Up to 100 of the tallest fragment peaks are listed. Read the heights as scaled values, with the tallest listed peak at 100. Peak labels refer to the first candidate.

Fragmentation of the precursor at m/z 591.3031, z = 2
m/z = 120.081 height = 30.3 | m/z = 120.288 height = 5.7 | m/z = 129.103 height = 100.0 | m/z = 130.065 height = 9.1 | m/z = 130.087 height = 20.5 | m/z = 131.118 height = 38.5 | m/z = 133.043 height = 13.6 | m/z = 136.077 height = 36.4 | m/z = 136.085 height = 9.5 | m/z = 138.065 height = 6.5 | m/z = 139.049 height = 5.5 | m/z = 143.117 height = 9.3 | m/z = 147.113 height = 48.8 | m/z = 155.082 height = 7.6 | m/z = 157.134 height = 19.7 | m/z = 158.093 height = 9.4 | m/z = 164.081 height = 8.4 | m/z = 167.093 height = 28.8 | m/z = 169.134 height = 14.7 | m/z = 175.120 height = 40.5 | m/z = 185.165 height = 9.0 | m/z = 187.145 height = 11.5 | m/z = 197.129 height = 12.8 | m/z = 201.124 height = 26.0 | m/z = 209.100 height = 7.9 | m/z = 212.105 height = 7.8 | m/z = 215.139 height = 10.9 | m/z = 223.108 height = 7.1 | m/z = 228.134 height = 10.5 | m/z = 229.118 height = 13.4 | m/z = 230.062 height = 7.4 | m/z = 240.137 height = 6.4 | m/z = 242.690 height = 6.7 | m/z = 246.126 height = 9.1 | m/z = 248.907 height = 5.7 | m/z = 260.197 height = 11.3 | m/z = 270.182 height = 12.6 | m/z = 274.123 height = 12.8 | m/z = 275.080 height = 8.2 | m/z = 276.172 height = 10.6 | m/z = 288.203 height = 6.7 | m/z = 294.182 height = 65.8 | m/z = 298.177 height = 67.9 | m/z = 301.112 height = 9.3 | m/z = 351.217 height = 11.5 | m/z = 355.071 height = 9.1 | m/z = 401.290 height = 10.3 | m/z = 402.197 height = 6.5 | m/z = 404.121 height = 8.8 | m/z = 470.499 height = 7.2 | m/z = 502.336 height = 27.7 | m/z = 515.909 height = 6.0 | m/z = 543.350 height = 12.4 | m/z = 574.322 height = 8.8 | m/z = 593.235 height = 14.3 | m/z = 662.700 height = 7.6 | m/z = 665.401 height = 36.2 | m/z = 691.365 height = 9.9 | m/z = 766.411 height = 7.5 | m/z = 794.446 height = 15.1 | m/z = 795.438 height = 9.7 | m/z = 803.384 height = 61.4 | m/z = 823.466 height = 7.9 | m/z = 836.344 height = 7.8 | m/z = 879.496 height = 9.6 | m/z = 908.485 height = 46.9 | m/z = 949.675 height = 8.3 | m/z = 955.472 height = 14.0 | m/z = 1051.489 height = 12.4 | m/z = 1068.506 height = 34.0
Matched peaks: {"Imm-C(cam)": 133.043, "Imm-Y": 136.077, "y1-NH3": 158.093, "y1": 175.120, "a2": 246.126, "b2": 274.123, "y2": 288.203, "y3": 401.290, "y4": 502.336, "y5": 665.401, "y6": 794.446, "y7": 908.485, "y8-NH3": 1051.489, "y8": 1068.506}
Match: IC[Carbamidomethyl]NEYTLIR
Probability: 0.99
Other candidates: none close
PTMs: carbamidomethylation on C2; Calculated monoisotopic mass: 1180.5910 Da; Share of listed intensity explained: 25%; Bond coverage: 8 of 8; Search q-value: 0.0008; Precursor neutral mass: 1180.592 Da

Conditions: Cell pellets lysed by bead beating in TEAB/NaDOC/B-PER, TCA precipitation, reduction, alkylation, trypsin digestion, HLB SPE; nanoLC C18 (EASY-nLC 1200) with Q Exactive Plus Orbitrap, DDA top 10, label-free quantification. Sample details: organism: Clostridium kluyveri-dominated enrichment culture; material: cell pellet; medium: mineral medium. The peptides result from digestion with trypsin. Peptide fragmentation: HCD.